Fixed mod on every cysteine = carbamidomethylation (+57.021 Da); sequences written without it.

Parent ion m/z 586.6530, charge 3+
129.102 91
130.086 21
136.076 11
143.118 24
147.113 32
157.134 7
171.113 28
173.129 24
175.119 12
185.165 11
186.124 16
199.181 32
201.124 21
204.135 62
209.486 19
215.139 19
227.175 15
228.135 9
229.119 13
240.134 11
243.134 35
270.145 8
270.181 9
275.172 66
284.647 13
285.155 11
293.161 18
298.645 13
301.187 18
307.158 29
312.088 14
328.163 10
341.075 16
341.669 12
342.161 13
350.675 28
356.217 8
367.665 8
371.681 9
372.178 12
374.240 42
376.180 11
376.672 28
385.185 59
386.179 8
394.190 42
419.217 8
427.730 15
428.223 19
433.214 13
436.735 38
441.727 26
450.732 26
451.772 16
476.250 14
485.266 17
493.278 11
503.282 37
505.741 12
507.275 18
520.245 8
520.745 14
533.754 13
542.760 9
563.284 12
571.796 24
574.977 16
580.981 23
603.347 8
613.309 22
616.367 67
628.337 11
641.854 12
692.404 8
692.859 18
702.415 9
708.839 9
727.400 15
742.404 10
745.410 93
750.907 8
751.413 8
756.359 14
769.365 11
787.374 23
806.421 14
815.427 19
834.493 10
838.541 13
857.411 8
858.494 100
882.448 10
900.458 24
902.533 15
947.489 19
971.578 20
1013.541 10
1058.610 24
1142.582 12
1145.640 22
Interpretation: KEAFHSSILELEVAGK - confident
Monoisotopic mass: 1756.9359 Da; Matched intensity: 73%; Cleavages seen: 14 of 15; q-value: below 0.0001; Protein's organism: Cupriavidus necator; Residues whose order the peaks leave open: A3-F4
Peak labels: 129.102: y1-H2O | 130.086: y1-NH3 | 143.118: VA-CO internal | 147.113: y1 | 171.113: VA internal | 173.129: SI-CO internal | 186.124: y2-H2O | 199.181: IL-CO internal | 201.124: SI internal | 204.135: y2 | 215.139: LE-CO internal | 227.175: IL internal | 228.135: VAG internal | 229.119: EV internal | 240.134: b2-H2O | 243.134: LE internal | 275.172: y3 | 298.645: b5-NH3++ | 301.187: a3 | 307.158: b5++ | 341.669: b6-H2O++ | 342.161: b6-NH3++ | 350.675: b6++ | 356.217: ILE internal | 372.178: ELE internal | 374.240: y4 | 385.185: b7-H2O++ | 394.190: b7++ | 441.727: b8-H2O++ | 450.732: b8++ | 476.250: b4 | 503.282: y5 | 507.275: b9++ | 563.284: b10-NH3++ | 571.796: b10++ | 580.981: p-NH3+++ | 613.309: b5 | 616.367: y6 | 628.337: b11++ | 641.854: y12++ | 692.859: b12++ | 727.400: y7-H2O | 745.410: y7 | 750.907: y14++ | 751.413: y14++ M+1 | 769.365: b7-H2O | 787.374: b7 | 806.421: b15++ | 815.427: y15++ | 858.494: y8 | 882.448: b8-H2O | 900.458: b8 | 971.578: y9 | 1013.541: b9 | 1058.610: y10 | 1142.582: b10 | 1145.640: y11

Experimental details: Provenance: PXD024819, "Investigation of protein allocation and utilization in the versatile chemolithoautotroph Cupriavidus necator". The origin of the sample is Cupriavidus necator H16. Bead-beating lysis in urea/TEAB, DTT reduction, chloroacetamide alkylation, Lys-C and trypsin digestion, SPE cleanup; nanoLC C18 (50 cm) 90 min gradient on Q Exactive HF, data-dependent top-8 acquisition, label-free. Recorded for this sample: strain: H16 (DSM 428); genome: GCA_000009285.2; material: whole cells; setting: chemostat steady state; medium: minimal medium, ammonium limitation (fructose carbon source); dilution rate: 0.25 per hour. Digestion of the proteins employed trypsin. Peptides were fragmented with HCD and the spectra were recorded on Q Exactive HF.